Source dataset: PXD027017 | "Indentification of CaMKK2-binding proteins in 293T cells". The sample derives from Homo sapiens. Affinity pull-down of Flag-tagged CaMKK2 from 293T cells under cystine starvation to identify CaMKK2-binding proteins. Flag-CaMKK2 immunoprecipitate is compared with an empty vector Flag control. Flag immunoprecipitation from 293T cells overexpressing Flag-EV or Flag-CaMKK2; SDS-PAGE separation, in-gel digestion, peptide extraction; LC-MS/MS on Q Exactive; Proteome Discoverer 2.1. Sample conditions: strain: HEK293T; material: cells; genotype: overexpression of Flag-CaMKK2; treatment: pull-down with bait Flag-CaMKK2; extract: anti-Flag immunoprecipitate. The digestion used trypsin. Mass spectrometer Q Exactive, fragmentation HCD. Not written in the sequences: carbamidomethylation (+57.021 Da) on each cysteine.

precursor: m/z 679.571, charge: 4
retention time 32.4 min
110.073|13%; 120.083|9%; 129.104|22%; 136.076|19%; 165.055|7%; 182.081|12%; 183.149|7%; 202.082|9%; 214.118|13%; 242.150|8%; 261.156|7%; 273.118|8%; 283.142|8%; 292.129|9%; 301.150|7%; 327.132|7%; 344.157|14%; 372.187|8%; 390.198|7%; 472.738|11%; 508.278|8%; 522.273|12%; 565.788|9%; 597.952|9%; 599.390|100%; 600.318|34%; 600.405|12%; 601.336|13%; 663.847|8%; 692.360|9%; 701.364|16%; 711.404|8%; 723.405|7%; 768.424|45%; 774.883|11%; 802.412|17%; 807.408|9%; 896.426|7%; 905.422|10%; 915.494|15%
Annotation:
110.07 → imm H
136.08 → imm Y
182.08 → y1
292.13 → y2-H2O
472.74 → b8++
522.27 → b9++
565.79 → b10++
597.95 → b16+++
663.85 → b12-H2O++
692.36 → b13-H2O++
701.36 → b13++
774.88 → b14++
807.41 → b7
896.43 → b16++
Top hit: RPTVESHHVSITGM(ox)QDCVQLNQY 90%
PTMs: oxidation on M14
Molecular formula: C113H179N35O39S2
Calculated monoisotopic mass: 2714.2541 Da
Explained intensity: 27%
Bond coverage: 8 of 22
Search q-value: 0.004
Source protein: Calcium/calmodulin-dependent protein kinase kinase 2 (CAMKK2, Q96RR4)
Protein positions: 143-165
Organism: Homo sapiens